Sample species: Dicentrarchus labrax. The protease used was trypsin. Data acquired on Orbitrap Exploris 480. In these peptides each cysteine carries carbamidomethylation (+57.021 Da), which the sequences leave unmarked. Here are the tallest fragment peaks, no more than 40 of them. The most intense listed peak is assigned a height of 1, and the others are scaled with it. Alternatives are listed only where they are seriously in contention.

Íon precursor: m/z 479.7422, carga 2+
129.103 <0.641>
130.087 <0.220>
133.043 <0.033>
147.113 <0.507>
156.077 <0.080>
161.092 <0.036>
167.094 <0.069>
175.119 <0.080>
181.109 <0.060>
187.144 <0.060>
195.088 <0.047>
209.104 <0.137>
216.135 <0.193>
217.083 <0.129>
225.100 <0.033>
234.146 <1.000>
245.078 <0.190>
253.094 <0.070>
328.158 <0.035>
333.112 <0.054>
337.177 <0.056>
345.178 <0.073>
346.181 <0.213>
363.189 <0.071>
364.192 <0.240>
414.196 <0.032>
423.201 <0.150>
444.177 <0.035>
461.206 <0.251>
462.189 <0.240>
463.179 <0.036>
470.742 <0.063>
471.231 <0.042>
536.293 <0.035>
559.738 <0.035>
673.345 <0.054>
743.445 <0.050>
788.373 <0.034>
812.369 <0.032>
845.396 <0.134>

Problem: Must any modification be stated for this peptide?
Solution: No reportable modification.

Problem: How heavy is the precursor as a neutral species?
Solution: With 1.00728 as the proton mass, (m/z − 1.00728) × 2 = 957.470 Da.

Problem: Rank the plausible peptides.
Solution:
1. IGDHCTKK (99%)

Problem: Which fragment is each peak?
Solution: 129.10 [y1-H2O]; 130.09 [y1-NH3]; 133.04 [imm. C(cam)]; 147.11 [y1]; 337.18 [y5^2]; 414.20 [y7-H2O^2]; 423.20 [b4]; 470.74 [precursor-H2O^2]; 471.23 [precursor-NH3^2]; 536.29 [y4]; 673.35 [y5]; 788.37 [y6]; 812.37 [b7]; 845.40 [y7]

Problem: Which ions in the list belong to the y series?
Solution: y1, y4, y5, y6 and y7.

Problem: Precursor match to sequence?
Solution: Theoretical m/z = 479.7424, thus error = -0.4 ppm.

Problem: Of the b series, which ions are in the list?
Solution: b4 and b7.

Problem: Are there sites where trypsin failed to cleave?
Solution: 1, namely after K7.